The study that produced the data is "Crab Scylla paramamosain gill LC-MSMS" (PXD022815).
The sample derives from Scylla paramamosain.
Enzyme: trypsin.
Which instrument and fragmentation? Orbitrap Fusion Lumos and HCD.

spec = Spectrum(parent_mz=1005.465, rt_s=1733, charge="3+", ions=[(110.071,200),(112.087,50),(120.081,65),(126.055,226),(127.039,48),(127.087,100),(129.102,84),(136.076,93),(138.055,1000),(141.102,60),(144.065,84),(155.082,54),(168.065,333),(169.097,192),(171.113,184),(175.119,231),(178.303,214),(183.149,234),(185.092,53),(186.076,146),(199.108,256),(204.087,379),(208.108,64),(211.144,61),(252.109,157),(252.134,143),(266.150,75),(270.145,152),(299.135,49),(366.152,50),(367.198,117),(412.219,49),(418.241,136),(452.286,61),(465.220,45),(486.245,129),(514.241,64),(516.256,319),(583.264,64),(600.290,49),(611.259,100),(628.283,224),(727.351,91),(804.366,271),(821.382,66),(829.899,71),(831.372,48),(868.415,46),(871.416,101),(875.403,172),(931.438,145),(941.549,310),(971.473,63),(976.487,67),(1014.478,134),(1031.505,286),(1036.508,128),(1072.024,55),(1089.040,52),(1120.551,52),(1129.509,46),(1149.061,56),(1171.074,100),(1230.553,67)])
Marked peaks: no ion series assigned
Peptide: no reliable match
Observed mass: 3013.373 Da